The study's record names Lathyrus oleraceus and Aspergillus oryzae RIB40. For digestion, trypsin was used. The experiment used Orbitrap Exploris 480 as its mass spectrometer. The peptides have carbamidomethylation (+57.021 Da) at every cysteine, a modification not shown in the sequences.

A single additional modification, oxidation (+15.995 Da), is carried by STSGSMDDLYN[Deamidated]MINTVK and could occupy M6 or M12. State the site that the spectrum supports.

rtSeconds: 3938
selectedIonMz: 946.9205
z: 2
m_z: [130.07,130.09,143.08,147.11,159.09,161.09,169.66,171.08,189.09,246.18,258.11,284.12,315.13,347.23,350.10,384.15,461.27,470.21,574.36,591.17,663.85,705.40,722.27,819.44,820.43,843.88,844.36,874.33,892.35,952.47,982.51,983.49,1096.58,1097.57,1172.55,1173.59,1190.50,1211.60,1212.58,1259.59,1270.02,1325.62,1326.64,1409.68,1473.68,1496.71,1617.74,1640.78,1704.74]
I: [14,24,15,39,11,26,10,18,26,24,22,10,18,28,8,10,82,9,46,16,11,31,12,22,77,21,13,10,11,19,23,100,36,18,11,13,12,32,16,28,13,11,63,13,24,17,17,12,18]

For y7 at 820.43, y8 at 983.49 and y11 at 1326.64, M6 gives a match and placement on M12 gives none. Modification site M6, peptide STSGSM[Oxidation]DDLYN[Deamidated]MINTVK.

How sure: 0.98
Peak labels: y1-NH3 130.09; y1 147.11; a2 161.09; b2-H2O 171.08; b2 189.09; y2 246.18; b3-H2O 258.11; b4-H2O 315.13; y3 347.23; int SM[Oxidation]D 350.10; y4 461.27; y5 574.36; y6 705.40; y7 820.43; y15-H2O++ 843.88; y15-NH3++ 844.36; b9-H2O 892.35; y8 983.49; y9 1096.58; y10 1211.60; y11 1326.64; y12 1473.68; y14 1617.74; y15 1704.74